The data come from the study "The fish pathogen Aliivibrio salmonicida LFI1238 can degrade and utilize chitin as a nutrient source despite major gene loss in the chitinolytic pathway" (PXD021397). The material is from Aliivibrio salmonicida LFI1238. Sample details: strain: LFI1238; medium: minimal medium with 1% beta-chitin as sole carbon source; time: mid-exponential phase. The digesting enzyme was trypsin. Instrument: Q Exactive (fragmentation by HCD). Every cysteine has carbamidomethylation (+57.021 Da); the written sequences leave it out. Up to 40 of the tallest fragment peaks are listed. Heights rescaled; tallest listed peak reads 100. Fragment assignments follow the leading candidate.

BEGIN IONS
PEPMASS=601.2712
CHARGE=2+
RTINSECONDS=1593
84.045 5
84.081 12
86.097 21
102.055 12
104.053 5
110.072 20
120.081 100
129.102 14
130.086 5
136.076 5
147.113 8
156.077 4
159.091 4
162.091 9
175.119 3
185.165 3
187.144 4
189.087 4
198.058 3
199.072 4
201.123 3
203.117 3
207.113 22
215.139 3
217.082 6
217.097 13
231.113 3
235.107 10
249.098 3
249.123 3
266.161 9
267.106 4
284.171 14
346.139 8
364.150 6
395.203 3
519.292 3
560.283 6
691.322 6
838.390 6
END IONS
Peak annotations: [(84.045, "imm. E-H2O"), (84.081, "imm. K-NH3"), (102.055, "imm. E"), (104.053, "imm. M"), (110.072, "imm. H"), (120.081, "imm. F"), (129.102, "y1-H2O"), (130.086, "y1-NH3"), (147.113, "y1"), (189.087, "int. SE-CO"), (199.072, "int. SE-H2O"), (207.113, "a2"), (217.082, "int. SE"), (217.097, "b2-H2O"), (235.107, "b2"), (249.098, "int. EH-H2O"), (266.161, "y2-H2O"), (267.106, "int. EH"), (284.171, "y2"), (346.139, "b3-H2O"), (364.150, "b3"), (395.203, "y3-H2O"), (560.283, "y4"), (691.322, "y5"), (838.390, "y6")]
Suggested sequence: FSEFMFEHK
Reliability: 0.99
Mods: none | Matched intensity: 81% | Bonds covered: 6 of 8 | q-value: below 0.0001 | Order not shown by the fragments: F1-S2, F6-E7